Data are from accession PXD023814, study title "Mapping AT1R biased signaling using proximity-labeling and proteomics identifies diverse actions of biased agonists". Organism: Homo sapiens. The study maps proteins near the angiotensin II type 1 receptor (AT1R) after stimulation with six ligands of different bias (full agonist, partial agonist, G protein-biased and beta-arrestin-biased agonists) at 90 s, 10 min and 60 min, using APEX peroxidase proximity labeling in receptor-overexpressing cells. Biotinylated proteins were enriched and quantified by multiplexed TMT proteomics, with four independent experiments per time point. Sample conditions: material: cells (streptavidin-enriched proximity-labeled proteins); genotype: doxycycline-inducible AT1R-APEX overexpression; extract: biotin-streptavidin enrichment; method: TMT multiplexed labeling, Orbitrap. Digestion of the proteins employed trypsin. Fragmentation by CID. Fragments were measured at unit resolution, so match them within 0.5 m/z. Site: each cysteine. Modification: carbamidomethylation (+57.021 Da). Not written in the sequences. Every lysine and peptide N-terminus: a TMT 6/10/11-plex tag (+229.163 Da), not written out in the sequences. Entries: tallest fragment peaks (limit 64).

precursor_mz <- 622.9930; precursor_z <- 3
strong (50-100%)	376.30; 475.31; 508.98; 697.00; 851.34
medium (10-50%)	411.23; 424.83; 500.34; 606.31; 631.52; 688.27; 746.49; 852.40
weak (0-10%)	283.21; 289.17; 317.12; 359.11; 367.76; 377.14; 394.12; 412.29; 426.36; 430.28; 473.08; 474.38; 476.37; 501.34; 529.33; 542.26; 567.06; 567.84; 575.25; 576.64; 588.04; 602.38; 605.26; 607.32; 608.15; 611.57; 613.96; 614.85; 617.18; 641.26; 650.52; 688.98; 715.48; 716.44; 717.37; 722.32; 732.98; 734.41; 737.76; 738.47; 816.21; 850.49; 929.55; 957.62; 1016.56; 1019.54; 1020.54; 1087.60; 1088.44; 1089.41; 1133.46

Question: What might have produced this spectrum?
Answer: NACFEPANQMVK - 0.99

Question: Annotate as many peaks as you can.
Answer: 376.30 -> y1, 475.31 -> y2, 606.31 -> y3, 734.41 -> y4, 424.83 -> y5²⁺, 1016.56 -> y7, 508.98 -> y7²⁺, 575.25 -> b3, 722.32 -> b4, 851.34 -> b5, 1019.54 -> b7, 1133.46 -> b8, 631.52 -> b9²⁺, 697.00 -> b10²⁺, 746.49 -> b11²⁺, 716.44 -> y4-H2O, 688.27 -> b10-H2O²⁺ or b10-NH3²⁺, 377.14 -> y1 M+1, 476.37 -> y2 M+1, 607.32 -> y3 M+1, 852.40 -> b5 M+1, 1020.54 -> b7 M+1

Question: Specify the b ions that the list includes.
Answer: b3, b4, b5, b7, b8, b9, b10 and b11.

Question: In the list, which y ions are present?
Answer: y1, y2, y3, y4, y5 and y7.

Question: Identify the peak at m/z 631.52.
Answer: m/z 631.52 is b9²⁺: the first 9 residues (NACFEPANQ), charge 2+.

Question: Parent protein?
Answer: Tubulin alpha-1A chain (TUBA1A, Q71U36), residues 293 to 304 (shared; other genes: 5).